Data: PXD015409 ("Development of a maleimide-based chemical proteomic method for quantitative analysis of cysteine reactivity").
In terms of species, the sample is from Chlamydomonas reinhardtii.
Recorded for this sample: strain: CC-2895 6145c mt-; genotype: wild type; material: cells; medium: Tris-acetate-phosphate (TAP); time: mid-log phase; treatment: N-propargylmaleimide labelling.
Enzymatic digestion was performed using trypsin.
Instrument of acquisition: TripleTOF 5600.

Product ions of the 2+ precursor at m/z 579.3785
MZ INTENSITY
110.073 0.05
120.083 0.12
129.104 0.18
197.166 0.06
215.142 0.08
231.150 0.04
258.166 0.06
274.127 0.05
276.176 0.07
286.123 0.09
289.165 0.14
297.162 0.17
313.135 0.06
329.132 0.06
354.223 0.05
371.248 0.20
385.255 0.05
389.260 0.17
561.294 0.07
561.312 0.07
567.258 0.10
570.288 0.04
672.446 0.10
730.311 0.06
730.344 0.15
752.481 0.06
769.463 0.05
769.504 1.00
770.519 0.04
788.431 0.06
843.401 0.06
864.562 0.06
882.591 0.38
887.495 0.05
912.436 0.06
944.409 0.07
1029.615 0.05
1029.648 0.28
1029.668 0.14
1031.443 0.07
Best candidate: KFLPTLIGIR (0.90)
Modifications: none; Chemical formula: C56H96N14O12; Mass error: +8.0 ppm; Share of listed intensity explained: 51%; Source protein: Thylakoid membrane protein (CHLRE_16g665250v5, A8JF87); Protein positions: 183-192; Protein's organism: Chlamydomonas reinhardtii; Precursor neutral mass: 1156.742 Da
Matched peaks: 672.446: y6, 769.504: y7, 385.255: y7++, 882.591: y8, 1029.668: y9, 276.176: b2, 389.260: b3, 752.481: y7-NH3, 258.166: b2-H2O, 371.248: b3-H2O, 215.142: internal-TL, 120.083: F immonium